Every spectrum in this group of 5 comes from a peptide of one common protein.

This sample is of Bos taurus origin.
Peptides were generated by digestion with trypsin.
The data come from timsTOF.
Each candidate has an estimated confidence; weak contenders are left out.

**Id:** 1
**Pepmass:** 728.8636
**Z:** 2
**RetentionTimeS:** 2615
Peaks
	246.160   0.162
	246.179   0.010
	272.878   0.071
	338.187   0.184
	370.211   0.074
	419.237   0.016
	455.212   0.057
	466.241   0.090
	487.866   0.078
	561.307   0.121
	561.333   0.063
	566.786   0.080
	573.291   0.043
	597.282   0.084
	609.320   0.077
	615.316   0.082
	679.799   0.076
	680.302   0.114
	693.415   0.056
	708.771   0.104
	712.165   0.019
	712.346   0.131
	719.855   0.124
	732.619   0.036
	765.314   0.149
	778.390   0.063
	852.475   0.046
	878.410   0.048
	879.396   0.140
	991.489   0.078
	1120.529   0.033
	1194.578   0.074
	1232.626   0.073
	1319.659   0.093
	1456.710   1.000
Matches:
* HSIQLLGMSEDAR | 99%
Peak assignments: 246.160 [y2], 338.187 [b3], 466.241 [b4], 561.307 [b5-H2O], 597.282 [b11-H2O^2+], 719.855 [p-H2O^2+], 765.314 [y7], 878.410 [y8], 991.489 [y9], 1232.626 [y11], 1319.659 [y12]

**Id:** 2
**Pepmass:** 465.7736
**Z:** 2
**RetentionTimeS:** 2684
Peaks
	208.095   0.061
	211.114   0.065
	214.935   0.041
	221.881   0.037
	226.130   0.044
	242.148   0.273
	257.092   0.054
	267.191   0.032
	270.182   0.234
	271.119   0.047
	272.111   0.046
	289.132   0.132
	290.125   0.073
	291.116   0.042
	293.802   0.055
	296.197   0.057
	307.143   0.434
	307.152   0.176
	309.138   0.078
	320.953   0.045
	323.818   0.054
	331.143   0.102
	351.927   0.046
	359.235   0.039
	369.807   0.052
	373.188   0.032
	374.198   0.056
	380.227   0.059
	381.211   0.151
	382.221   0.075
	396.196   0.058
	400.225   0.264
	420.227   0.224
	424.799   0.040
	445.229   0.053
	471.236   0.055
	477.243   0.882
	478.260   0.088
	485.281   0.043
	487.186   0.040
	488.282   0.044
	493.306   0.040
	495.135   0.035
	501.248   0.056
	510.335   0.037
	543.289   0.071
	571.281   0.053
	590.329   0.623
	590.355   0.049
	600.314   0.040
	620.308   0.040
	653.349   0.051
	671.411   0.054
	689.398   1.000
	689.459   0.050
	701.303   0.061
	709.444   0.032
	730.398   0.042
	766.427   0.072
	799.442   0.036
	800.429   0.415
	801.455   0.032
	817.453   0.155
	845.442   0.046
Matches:
* LQVLGLC(+57.02)K | 99%
Peak assignments: 242.148 [b2], 289.132 [y2-H2O], 307.143 [y2], 331.143 [internal-GLC(+57.02)], 420.227 [y3], 477.243 [y4], 493.306 [b5-H2O], 590.329 [y5], 689.398 [y6], 766.427 [b7-H2O], 800.429 [y7-NH3], 817.453 [y7]

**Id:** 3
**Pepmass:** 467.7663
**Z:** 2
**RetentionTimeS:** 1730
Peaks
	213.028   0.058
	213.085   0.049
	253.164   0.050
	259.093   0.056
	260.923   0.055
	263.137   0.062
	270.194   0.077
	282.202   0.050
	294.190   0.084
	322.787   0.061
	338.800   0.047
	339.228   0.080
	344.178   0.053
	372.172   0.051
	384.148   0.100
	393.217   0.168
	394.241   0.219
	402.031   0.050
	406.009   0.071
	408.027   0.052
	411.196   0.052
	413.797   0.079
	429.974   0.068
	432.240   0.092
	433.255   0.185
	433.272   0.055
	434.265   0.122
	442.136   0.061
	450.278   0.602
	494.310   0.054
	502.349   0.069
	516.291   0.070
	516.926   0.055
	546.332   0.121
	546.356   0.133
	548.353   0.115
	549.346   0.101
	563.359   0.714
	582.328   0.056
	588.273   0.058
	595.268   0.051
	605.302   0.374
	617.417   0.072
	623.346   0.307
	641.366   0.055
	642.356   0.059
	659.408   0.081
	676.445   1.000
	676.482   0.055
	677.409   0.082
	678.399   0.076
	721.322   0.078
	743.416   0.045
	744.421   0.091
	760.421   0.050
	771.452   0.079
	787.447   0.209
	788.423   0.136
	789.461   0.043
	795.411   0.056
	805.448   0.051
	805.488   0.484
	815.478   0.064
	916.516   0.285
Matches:
* EELIRFK | 99%
Peak assignments: 259.093 [b2], 344.178 [a3], 372.172 [b3], 394.241 [y6-H2O^2+], 433.255 [y3-NH3], 450.278 [y3], 546.332 [y4-NH3], 563.359 [y4], 623.346 [b5-H2O], 641.366 [b5], 659.408 [y5-NH3], 676.445 [y5], 788.423 [b6], 805.488 [y6]

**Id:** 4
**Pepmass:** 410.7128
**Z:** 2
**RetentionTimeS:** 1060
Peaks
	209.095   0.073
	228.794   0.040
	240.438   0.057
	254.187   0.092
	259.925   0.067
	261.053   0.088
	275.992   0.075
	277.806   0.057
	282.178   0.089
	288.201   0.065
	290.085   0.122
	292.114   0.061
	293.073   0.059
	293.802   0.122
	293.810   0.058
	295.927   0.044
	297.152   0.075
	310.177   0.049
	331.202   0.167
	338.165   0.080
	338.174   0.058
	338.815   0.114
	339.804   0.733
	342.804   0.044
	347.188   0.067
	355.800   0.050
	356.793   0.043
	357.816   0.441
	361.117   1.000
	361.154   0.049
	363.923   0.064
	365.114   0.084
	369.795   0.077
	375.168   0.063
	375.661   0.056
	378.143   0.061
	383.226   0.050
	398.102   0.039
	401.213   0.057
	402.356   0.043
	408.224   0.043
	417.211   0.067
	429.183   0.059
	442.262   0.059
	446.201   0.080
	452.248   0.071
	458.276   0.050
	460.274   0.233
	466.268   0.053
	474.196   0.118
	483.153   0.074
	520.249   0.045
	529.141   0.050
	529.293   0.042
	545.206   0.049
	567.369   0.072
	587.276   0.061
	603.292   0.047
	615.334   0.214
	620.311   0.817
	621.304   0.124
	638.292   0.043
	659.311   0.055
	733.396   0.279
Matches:
* SLC(+57.02)EALK | 90%
Peak assignments: 361.154 [b3], 442.262 [y4-H2O], 460.274 [y4], 603.292 [y5-NH3], 620.311 [y5], 733.396 [y6]

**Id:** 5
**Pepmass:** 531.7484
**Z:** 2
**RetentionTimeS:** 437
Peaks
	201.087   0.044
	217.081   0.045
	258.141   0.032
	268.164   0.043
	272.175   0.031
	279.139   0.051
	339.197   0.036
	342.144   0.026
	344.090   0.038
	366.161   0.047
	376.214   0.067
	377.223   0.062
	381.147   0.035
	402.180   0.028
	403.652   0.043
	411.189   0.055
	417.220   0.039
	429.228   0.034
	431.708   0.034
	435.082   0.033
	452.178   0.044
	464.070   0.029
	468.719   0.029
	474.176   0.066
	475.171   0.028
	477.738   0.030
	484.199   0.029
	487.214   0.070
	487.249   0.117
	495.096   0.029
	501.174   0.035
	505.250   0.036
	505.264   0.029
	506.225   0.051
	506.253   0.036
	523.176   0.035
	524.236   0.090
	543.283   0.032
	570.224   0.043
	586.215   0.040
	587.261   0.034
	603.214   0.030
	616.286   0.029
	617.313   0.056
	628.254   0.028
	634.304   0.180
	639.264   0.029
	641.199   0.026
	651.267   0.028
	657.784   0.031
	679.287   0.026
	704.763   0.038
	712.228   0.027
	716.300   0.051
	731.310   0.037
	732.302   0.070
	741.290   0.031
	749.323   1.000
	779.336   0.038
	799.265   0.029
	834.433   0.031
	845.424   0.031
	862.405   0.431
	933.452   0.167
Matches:
* EALDEETQK | 99%
Peak assignments: 201.087 [b2], 258.141 [y2-NH3], 366.161 [y6-H2O^2+], 376.214 [y3], 411.189 [b4-H2O], 431.708 [y7^2+], 487.249 [y4-H2O], 505.264 [y4], 616.286 [y5-H2O], 634.304 [y5], 731.310 [y6-H2O], 732.302 [y6-NH3], 749.323 [y6], 862.405 [y7], 933.452 [y8]

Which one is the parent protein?
NLR family pyrin domain containing 14 (NLRP14, A0A3Q1LRH3).

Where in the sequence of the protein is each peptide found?
EELIRFK (25-31), HSIQLLGMSEDAR (324-336), SLCEALK (751-757), LQVLGLCK (1048-1055), EALDEETQK (1056-1064).

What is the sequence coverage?
The peptides cover 44 of the 1096 residues, i.e. 4%.